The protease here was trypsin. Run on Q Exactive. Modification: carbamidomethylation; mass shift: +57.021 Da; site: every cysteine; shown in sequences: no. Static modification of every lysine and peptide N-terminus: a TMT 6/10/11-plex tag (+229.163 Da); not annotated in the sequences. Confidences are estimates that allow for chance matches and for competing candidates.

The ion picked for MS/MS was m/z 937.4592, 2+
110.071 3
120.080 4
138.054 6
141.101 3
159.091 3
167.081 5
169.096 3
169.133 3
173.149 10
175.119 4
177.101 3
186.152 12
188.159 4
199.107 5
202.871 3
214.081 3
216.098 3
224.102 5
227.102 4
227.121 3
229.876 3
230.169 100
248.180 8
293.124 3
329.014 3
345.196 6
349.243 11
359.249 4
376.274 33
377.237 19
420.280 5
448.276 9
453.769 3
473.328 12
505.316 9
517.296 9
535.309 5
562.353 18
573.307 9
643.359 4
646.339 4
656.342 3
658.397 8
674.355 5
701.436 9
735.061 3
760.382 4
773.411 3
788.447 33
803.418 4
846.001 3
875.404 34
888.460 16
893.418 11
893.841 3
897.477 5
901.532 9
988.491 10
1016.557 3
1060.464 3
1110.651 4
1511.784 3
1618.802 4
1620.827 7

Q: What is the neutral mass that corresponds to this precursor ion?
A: Computed: 1872.904 Da. Method: (m/z − 1.00728) × 2.

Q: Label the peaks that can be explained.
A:
376.274	y(1) +K
562.353	y(2) +W
788.447	y(4) +PE
901.532	y(5) +L
1016.557	y(6) +D
377.237	b(1) +F
448.276	b(2) +A
359.249	y(1)-NH3
517.296	b(3)-H3PO4
646.339	b(4)-H3PO4
760.382	b(5)-H3PO4
875.404	b(6)-H3PO4
988.491	b(7)-H3PO4
349.243	a(1)
420.280	a(2)
888.460	precursor-H3PO4 2+
199.107	int PE-CO
227.102	int PE
120.080	imm(F)
159.091	imm(W)
230.169	cleaved tag

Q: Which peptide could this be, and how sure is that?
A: FAS(ph)ENDLPEWK
Reliability: firm

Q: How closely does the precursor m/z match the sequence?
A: By calculation the m/z is 937.4605, which means an error of -1.4 ppm.

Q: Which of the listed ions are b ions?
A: b1 and b2.

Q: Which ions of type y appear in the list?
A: y1, y2, y4, y5 and y6.

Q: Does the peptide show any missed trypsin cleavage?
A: There are none.